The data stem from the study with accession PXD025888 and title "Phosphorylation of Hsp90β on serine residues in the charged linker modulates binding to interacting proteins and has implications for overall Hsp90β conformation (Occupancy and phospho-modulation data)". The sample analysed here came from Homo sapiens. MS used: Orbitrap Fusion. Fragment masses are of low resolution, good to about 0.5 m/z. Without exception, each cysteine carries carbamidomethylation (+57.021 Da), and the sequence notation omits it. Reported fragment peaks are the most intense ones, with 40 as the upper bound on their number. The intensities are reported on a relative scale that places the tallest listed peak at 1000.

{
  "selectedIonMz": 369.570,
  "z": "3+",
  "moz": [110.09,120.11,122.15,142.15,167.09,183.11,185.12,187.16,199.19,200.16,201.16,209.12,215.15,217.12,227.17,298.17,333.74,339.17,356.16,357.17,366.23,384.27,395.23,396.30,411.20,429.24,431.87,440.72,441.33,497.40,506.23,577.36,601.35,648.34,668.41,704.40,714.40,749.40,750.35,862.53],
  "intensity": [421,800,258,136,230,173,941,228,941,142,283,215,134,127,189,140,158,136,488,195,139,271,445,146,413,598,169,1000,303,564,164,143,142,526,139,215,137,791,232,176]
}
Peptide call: IILTAR[+10.0083]PFR[+10.0083] (99%)
Formula: C39[13C]12H87N7[15N]8O11; Calculated monoisotopic mass: 1105.6875 Da; Intensity explained: 54%; Bonds covered: 7 of 8; Taxon: Homo sapiens
Labelled peaks: 120.11: Imm-F; 167.09: y(1)-H2O or y(2)^2; 185.12: y(1); 199.19: a(2); 209.12: b(2)-H2O; 215.15: y(3)^2; 227.17: b(2); 298.17: y(4)^2; 333.74: y(5)^2; 384.27: y(6)^2; 411.20: y(3)-H2O; 429.24: y(3); 431.87: y(7)-H2O^2; 440.72: y(7)^2; 441.33: b(4); 497.40: y(8)^2